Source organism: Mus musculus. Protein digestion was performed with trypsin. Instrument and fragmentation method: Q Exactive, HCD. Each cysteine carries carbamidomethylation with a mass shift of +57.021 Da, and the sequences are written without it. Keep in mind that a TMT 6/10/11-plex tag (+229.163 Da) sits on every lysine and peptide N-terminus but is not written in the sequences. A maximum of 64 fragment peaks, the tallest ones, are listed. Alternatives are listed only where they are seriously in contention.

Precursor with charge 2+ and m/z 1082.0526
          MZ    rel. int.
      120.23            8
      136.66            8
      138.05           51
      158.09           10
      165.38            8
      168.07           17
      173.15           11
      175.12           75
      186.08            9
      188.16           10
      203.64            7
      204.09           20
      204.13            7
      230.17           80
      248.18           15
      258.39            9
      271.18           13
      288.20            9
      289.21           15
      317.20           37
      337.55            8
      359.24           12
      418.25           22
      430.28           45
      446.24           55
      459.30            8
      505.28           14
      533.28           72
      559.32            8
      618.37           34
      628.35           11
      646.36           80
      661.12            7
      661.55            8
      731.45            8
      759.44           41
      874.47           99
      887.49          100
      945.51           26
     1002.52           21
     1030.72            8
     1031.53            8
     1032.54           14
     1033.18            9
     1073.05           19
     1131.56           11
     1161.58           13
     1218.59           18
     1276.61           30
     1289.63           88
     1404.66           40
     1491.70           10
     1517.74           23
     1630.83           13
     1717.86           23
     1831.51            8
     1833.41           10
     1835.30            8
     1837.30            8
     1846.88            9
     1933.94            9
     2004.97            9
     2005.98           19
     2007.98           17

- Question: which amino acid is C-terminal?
  R, that is, arginine.

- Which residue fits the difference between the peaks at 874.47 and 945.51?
  Observed 71.04, residue mass 71.04, matched to alanine (A).

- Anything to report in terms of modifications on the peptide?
  Negative.

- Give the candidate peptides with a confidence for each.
  SESLIDASEDSQLEAAIR (very high)

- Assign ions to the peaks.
  175.12: y1, 288.20: y2, 359.24: y3, 430.28: y4, 559.32: y5, 887.49: y8, 1002.52: y9, 1131.56: y10, 1218.59: y11, 1289.63: y12, 1404.66: y13, 1517.74: y14, 1630.83: y15, 1717.86: y16, 317.20: b1, 446.24: b2, 533.28: b3, 646.36: b4, 759.44: b5, 874.47: b6, 945.51: b7, 1032.54: b8, 1161.58: b9, 1276.61: b10, 1491.70: b12, 158.09: y1-NH3, 271.18: y2-NH3, 628.35: b4-H2O, 289.21: a1, 418.25: a2, 505.28: a3, 618.37: a4, 731.45: a5, 1073.05: precursor-H2O^2, 230.17: tag ion

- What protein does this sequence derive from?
  UBX domain-containing protein 7 (Ubxn7, Q6P5G6), residues 256 to 273.

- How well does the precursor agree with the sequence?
  The calculated m/z comes out at 1082.0526, for an error of 0.0 ppm.